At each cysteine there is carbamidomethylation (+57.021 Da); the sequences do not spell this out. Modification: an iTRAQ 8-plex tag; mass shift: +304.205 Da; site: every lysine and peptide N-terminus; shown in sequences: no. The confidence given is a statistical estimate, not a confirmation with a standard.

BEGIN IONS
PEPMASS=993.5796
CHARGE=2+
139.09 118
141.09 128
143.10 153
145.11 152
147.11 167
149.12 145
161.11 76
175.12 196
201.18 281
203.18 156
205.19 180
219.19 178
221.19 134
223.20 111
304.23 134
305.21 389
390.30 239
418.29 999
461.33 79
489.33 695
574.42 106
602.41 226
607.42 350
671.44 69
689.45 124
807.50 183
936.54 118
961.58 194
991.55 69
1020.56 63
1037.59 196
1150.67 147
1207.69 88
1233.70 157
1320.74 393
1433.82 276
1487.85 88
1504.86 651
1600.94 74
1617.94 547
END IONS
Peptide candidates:
1. IALSM[Oxidation]ITEAEKR	secure
PTMs: oxidation on M5
Chemical formula: C72[13C]14H152N22[15N]2O26S
Error: +0.3 ppm
Share of listed intensity explained: 66%
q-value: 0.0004
Protein match: Tryptophan synthase beta chain-like PALP domain-containing protein (PTTT1_LOCUS30265, A0A8J9T8I4)
Protein positions: 59-70
Protein's organism: Phaeodactylum tricornutum
Precursor neutral mass: 1985.145 Da
Marked peaks: y1 175.12, cleaved tag 305.21, a1 390.30, b1 418.29, a2 461.33, b2 489.33, a3 574.42, b3 602.41, y2 607.42, b4-H2O 671.44, b4 689.45, y4 807.50, y5 936.54, precursor-CH4SO 2+ 961.58, y6-NH3 1020.56, y6 1037.59, y7 1150.67, y8-CH4SO 1233.70, y9-CH4SO 1320.74, y10-CH4SO 1433.82, y11-CH4SO 1504.86

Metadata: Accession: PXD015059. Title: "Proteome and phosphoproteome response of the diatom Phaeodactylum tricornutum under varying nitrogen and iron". Sample organism: Phaeodactylum tricornutum. Experimental condition: material: cells. The protease used was trypsin. What were the spectra measured on? LTQ Orbitrap Velos.